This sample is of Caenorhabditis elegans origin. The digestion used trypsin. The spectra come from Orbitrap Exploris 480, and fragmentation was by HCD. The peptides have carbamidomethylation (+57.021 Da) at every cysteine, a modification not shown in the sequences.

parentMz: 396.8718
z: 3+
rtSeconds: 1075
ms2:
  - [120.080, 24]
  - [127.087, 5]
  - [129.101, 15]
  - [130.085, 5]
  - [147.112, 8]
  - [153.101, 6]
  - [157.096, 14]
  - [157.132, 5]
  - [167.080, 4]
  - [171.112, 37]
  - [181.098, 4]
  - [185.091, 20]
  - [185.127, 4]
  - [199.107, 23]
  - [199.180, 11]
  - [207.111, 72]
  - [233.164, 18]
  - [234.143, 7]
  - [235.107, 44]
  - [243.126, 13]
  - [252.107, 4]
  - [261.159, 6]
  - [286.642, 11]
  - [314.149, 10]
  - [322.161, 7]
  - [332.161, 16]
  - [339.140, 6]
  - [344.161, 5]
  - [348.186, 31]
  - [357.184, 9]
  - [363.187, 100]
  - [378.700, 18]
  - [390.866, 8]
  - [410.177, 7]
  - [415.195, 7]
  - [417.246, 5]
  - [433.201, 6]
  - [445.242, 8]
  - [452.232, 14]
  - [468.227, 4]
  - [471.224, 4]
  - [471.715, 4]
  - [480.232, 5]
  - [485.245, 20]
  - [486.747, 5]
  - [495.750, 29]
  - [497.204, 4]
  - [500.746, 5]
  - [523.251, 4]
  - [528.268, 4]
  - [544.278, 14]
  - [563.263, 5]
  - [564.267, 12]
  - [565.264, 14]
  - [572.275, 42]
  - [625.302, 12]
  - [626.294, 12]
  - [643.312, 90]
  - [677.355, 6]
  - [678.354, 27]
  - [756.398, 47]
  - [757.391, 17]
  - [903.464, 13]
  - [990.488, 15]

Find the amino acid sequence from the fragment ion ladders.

At charge 3+, a precursor m/z of 396.8718 gives a neutral mass of 1187.594 Da.

y ladder, read from the C-terminal end, beginning with water plus a proton (19.018):
y1 147.112: +128.094 = K
y2 234.143: +87.031 = S
y3 348.186: +114.043 = N
y4 485.245: +137.059 = H
y5 572.275: +87.030 = S
y6 643.312: +71.037 = A
y7 756.398: +113.086 = L/I
y8 903.464: +147.066 = F
y9 990.488: +87.024 = S
Subtracting the last y ion from MH+: 198.11 = a gap (could be P + T, in either order)

b fragments, read from the N-terminus, starting with one proton (1.007):
b2 199.107: +198.100 = a gap (could be P + T, in either order)
b4 433.201: +234.094 = a gap (could be A + Y, or F + S, or H + P, in either order)

Reading, N- to C-terminus: [198.100 Da]SFLASHNSK (unresolved stretches are given as masses). Mass does not tell L from I, so L stands for either.

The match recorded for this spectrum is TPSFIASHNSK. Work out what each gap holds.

TP weighs 198.100, for the gap of 198.100.
Calculated mass 1187.593 Da; observed 1187.594 Da.

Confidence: 99%
Assignments: {"363.19": "y10^3", "643.31": "y6", "207.11": "internal SF-28", "756.40": "y7", "235.11": "internal SF", "572.28": "y5", "171.11": "a2", "348.19": "y3", "495.75": "y9^2", "120.08": "imm. F", "199.11": "b2", "185.09": "internal PS", "485.25": "y4", "378.70": "y7^2", "233.16": "internal FI-28", "332.16": "internal PSF", "129.10": "y1-18", "990.49": "y9", "157.10": "internal PS-28", "544.28": "y10^2", "452.23": "y8^2", "903.46": "y8", "243.13": "y4^2", "625.30": "y6-18", "286.64": "y5^2", "314.15": "internal PSF-18", "147.11": "y1", "390.87": "prec-18^3", "445.24": "internal PSFI", "234.14": "y2", "415.20": "b4-18", "322.16": "y6^2", "410.18": "internal ASHN", "261.16": "internal FI", "339.14": "internal SHN", "433.20": "b4", "130.09": "y1-17", "157.13": "internal IA-28", "486.75": "y9-18^2", "252.11": "internal HN", "167.08": "internal PS-18", "185.13": "internal IA", "181.10": "b2-18"}